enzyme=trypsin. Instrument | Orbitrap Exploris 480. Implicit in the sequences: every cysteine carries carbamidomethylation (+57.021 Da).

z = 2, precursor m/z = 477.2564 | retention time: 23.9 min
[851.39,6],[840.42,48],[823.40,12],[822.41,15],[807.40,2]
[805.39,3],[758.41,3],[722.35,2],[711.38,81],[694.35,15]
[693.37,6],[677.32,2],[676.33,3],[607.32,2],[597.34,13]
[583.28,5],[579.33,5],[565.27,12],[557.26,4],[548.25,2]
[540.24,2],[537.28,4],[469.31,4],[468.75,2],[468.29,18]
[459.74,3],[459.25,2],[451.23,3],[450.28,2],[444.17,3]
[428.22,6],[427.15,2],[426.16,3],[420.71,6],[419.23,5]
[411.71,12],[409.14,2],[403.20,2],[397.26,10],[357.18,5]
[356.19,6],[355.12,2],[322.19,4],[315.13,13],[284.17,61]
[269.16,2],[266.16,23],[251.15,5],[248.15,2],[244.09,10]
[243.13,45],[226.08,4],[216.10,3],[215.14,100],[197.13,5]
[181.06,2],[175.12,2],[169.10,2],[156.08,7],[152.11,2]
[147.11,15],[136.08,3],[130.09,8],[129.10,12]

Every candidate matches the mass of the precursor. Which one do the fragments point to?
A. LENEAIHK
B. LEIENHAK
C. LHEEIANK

A = LENEAIHK. Matched b and y ions: 13 for A, 7 for B and 6 for C.

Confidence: 0.99
Interpreted peaks: 129.10 -> y1-H2O; 130.09 -> y1-NH3; 147.11 -> y1; 215.14 -> a2; 216.10 -> EN-CO internal; 226.08 -> EN-H2O internal; 243.13 -> b2; 244.09 -> EN internal; 251.15 -> IH internal; 266.16 -> y2-H2O; 284.17 -> y2; 315.13 -> NEA internal; 322.19 -> AIH internal; 356.19 -> y6++; 357.18 -> b3; 397.26 -> y3; 411.71 -> y7-H2O++; 420.71 -> y7++; 428.22 -> NEAI internal; 444.17 -> ENEA internal; 450.28 -> y4-H2O; 451.23 -> EAIH internal; 468.29 -> y4; 557.26 -> b5; 579.33 -> y5-H2O; 597.34 -> y5; 693.37 -> y6-H2O; 694.35 -> y6-NH3; 711.38 -> y6; 807.40 -> b7; 822.41 -> y7-H2O; 840.42 -> y7